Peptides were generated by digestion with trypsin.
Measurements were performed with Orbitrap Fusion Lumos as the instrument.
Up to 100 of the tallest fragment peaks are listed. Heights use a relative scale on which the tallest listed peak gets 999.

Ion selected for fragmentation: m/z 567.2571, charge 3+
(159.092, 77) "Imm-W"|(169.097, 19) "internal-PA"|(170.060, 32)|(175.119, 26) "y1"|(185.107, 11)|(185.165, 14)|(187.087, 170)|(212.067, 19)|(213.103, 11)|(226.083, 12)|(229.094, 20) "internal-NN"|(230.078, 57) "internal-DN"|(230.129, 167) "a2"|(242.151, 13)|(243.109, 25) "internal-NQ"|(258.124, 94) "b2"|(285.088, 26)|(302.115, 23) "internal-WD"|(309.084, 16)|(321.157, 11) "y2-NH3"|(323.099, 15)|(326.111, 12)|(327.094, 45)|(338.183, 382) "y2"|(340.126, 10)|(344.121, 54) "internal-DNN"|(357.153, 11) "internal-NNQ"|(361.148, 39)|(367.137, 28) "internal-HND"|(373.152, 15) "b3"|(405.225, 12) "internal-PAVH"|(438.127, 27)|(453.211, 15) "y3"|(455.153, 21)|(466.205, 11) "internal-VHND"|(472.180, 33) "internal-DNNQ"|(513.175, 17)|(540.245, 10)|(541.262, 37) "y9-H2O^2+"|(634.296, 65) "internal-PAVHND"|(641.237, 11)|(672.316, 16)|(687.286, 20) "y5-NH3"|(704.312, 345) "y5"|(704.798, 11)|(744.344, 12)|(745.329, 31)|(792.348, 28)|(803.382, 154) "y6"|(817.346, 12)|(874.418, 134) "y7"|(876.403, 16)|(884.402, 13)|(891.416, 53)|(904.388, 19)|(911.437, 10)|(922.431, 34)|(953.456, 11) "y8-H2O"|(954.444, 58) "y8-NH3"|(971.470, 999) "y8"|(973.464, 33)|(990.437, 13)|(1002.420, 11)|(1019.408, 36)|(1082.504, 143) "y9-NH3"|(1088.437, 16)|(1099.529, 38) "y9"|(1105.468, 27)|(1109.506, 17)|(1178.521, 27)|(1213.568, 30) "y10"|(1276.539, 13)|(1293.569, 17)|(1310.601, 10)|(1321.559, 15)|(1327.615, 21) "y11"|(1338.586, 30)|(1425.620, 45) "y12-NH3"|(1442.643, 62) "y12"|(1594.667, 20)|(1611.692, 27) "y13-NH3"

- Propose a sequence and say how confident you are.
  AWDNNQPAVHNDYR
Confidence in the match: confident, 99%